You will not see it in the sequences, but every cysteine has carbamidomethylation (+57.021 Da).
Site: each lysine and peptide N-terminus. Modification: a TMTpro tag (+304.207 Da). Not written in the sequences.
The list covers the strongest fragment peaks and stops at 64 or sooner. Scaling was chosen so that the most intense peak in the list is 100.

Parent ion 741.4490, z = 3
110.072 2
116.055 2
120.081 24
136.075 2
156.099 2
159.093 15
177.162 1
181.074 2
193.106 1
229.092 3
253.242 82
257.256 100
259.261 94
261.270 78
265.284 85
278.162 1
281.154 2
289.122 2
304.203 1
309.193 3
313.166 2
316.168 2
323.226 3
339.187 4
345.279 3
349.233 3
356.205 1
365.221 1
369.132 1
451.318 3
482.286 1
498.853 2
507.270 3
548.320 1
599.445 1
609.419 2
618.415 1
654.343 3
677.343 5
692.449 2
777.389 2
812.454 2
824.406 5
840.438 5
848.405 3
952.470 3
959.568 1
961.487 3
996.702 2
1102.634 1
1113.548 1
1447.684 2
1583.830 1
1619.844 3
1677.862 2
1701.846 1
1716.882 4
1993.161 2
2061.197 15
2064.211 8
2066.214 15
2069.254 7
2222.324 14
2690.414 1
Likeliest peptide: SDFSVWSILKK
Probability: 90%
Chemical formula: C86[13C]21H171N17[15N]6O26
Theoretical neutral mass: 2221.3292 Da
Precursor mass error: -1.8 ppm
Intensity explained: 11%
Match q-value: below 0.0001
From protein: Oxysterol-binding protein (Osbpl2, G3HGW3)
Protein's organism: Cricetulus griseus
Order not shown by the fragments: S1-D2, S4-V5, W6-S7, L9-K10
Labelled peaks:
110.072 2 n/a
116.055 2 n/a
120.081 24 Imm-F
136.075 2 n/a
156.099 2 n/a
159.093 15 Imm-W
177.162 1 n/a
181.074 2 n/a
193.106 1 n/a
229.092 3 n/a
253.242 82 n/a
257.256 100 n/a
259.261 94 n/a
261.270 78 n/a
265.284 85 n/a
278.162 1 n/a
281.154 2 n/a
289.122 2 n/a
304.203 1 n/a
309.193 3 n/a
313.166 2 n/a
316.168 2 n/a
323.226 3 n/a
339.187 4 n/a
345.279 3 n/a
349.233 3 n/a
356.205 1 n/a
365.221 1 n/a
369.132 1 n/a
451.318 3 y1
482.286 1 n/a
498.853 2 y3^2+
507.270 3 b2
548.320 1 n/a
599.445 1 n/a
609.419 2 n/a
618.415 1 n/a
654.343 3 b3
677.343 5 n/a
692.449 2 n/a
777.389 2 n/a
812.454 2 n/a
824.406 5 n/a
840.438 5 b5
848.405 3 n/a
952.470 3 n/a
959.568 1 n/a
961.487 3 n/a
996.702 2 y3
1102.634 1 n/a
1113.548 1 b7
1447.684 2 n/a
1583.830 1 n/a
1619.844 3 n/a
1677.862 2 n/a
1701.846 1 n/a
1716.882 4 n/a
1993.161 2 n/a
2061.197 15 n/a
2064.211 8 n/a
2066.214 15 n/a
2069.254 7 n/a
2222.324 14 precursor
2690.414 1 n/a

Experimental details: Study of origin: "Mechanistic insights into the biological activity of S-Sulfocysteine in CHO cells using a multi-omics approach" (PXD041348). The sample comes from Cricetulus griseus. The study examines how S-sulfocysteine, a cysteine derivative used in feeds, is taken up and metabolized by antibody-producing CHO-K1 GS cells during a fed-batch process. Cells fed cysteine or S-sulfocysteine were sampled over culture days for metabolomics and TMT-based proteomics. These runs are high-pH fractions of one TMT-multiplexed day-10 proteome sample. The sample: run type: fraction series; strain: CHO-K1 GS; material: cells; extract: tryptic peptides, high pH reversed-phase fraction; fraction: fraction 4. Digestion: trypsin. MS instrument: timsTOF Pro.